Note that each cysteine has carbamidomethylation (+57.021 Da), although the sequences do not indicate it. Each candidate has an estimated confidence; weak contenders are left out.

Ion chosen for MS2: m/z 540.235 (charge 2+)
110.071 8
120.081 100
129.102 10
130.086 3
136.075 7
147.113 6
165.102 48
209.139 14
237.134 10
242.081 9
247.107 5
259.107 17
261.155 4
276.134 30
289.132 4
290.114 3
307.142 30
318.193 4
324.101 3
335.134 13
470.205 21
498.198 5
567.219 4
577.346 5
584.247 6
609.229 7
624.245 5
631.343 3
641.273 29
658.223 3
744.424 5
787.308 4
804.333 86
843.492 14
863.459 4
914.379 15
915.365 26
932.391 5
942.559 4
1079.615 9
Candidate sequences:
- FQYGNYCK 0.99
Theoretical neutral mass: 1078.4542 Da; Explained intensity: 71%; Cleavages seen: 7 of 7; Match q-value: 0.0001; Neutral mass: 1078.455 Da
Labelled peaks: 120.081 = immonium F | 804.333 = y6 | 276.134 = b2 | 307.142 = y2 | 641.273 = y5 | 915.365 = y7-NH3 | 470.205 = y3 | 259.107 = b2-NH3 | 335.134 = int(YGN) | 129.102 = y1-H2O | 136.075 = immonium Y | 147.113 = y1 | 584.247 = y4 | 498.198 = int(YGNY) | 624.245 = y5-NH3 | 932.391 = y7 | 567.219 = y4-NH3 | 787.308 = y6-NH3 | 289.132 = y2-H2O | 324.101 = int(YC) | 290.114 = y2-NH3 | 130.086 = y1-NH3

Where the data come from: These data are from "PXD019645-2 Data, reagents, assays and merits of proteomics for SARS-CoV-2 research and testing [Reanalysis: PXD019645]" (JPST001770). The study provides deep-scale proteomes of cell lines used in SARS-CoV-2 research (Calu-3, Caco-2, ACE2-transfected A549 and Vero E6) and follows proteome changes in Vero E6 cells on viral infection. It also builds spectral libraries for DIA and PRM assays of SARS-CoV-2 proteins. Digested with trypsin. These spectra were measured on Orbitrap Fusion Lumos.